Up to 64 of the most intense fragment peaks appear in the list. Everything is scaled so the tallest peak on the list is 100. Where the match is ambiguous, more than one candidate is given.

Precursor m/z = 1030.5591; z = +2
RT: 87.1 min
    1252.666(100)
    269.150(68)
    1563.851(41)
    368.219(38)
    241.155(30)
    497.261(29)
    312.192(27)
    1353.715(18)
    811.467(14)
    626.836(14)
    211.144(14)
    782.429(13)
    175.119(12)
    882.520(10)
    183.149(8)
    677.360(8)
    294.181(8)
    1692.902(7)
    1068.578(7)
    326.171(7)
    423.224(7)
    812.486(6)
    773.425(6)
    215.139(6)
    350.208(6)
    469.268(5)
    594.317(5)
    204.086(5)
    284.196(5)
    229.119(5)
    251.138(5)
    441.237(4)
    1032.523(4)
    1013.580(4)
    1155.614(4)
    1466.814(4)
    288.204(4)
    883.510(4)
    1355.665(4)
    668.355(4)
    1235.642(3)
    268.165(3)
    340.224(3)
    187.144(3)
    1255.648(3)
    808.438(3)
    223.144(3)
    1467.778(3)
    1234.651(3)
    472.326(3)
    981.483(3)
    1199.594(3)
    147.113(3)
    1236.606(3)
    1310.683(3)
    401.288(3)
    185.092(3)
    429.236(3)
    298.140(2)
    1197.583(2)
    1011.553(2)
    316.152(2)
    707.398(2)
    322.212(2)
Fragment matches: y1 (175.119) | PL-CO internal (183.149) | PS internal (185.092) | LT-CO internal (187.144) | PL internal (211.144) | LT internal (215.139) | VE internal (229.119) | a2 (241.155) | b2-H2O (251.138) | b2 (269.150) | y2 (288.204) | PLT-H2O internal (294.181) | EAP internal (298.140) | PLT internal (312.192) | VEP internal (326.171) | a3 (340.224) | b3-H2O (350.208) | b3 (368.219) | y3 (401.288) | EPLT internal (441.237) | a4 (469.268) | y4 (472.326) | b4 (497.261) | b5 (594.317) | y12(2+) (626.836) | y13-H2O(2+) (668.355) | y13(2+) (677.360) | b6 (707.398) | y15-H2O(2+) (773.425) | y15(2+) (782.429) | y8 (882.520) | y9 (1011.553) | y10 (1068.578) | y11 (1155.614) | y12-H2O (1234.651) | y12-NH3 (1235.642) | y12 (1252.666) | y13 (1353.715) | y15 (1563.851) | y16 (1692.902)
Proposed sequence: (+26.02)-ELVEPLTPSGEAPNQALLR
Assignment confidence: 85%
PTMs: an acetaldehyde adduct on the N-terminus
Theoretical neutral mass: 2059.0950 Da
Mass error: +4.2 ppm
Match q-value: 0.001
Protein match: Epidermal growth factor receptor (EGFR, P00533)
Protein's organism: Homo sapiens
Observed mass: 2059.104 Da
Residues the ladder does not order: E1-L2, A12-Q15

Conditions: This sample is of Homo sapiens origin. The sample was digested using trypsin. Spectra from Q Exactive Plus, fragmentation method HCD.